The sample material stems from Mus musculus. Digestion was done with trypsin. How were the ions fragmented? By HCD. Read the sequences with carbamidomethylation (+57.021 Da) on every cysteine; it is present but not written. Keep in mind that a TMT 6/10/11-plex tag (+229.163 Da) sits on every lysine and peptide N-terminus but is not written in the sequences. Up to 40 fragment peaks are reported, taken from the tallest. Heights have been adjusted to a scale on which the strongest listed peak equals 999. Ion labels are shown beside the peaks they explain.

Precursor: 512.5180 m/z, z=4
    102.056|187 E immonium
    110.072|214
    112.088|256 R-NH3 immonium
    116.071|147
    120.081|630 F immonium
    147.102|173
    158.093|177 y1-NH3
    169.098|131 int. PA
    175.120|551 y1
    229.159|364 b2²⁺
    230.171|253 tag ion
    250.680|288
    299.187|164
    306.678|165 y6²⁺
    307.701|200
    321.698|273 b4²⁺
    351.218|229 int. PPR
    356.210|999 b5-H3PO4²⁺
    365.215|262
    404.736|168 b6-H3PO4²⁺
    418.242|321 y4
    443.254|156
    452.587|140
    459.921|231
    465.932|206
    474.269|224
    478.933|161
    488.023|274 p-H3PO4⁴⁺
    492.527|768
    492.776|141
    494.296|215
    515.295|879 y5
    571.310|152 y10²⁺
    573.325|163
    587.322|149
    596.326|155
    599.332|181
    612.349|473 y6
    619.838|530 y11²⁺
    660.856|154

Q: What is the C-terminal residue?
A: R = arginine.

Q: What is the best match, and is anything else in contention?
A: ARANS[Phospho]PPREFPPATAR
How sure: 99%

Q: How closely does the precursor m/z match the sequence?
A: Calculated m/z: 512.5164; error: +3.2 ppm.

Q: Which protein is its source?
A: Proteasome inhibitor PI31 subunit (Psmf1, Q8BHL8), residues 149 to 164.